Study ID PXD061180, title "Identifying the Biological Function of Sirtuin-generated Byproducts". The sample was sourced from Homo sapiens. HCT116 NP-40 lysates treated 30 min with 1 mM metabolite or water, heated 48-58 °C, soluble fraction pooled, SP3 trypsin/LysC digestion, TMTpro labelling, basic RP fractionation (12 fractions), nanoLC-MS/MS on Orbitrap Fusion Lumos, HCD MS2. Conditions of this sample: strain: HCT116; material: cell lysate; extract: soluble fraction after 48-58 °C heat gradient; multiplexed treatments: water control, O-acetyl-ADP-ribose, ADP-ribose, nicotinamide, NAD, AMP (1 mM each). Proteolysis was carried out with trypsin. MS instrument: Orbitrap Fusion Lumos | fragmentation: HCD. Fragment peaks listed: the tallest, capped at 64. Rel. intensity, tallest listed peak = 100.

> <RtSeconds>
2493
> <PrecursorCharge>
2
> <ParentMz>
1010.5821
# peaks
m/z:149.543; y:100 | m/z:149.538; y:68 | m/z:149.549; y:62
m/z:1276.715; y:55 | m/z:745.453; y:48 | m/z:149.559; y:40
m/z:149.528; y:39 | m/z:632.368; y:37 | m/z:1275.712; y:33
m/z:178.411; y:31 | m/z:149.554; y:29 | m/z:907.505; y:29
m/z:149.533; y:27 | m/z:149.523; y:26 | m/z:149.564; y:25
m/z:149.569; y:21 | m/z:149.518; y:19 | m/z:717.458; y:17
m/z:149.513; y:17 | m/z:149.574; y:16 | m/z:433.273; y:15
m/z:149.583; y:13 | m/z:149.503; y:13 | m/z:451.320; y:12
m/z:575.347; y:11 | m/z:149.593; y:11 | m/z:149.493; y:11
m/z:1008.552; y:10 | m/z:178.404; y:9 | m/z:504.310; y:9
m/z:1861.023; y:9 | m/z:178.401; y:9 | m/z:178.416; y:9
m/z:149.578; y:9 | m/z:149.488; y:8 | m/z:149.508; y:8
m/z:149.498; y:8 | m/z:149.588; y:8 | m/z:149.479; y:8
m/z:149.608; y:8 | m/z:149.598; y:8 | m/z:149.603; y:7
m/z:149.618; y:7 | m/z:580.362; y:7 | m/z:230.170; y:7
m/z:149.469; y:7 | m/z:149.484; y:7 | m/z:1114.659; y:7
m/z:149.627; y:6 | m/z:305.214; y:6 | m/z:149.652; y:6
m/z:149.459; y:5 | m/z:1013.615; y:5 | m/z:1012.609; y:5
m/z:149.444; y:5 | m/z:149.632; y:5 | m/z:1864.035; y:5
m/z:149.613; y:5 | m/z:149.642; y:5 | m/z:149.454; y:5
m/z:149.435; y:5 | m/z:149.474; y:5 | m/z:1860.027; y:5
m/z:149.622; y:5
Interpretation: (+304.21)-QAAGIPGITPTEEK(+304.21) (firm)
Theoretical neutral mass: 2019.1498 Da | Precursor mass error: -0.1 ppm | From protein: Cytochrome P450 20A1 (CYP20A1, Q6UW02) | Protein's organism: Homo sapiens | Observed mass: 2019.150 Da
Peak annotations:
305.214 whole tag
433.273 b1
451.320 y1
504.310 b2
575.347 b3
580.362 y2
632.368 b4
717.458 a5
745.453 b5
907.505 y5
1008.552 y6
1012.609 b8
1013.615 b8 isotope
1275.712 y9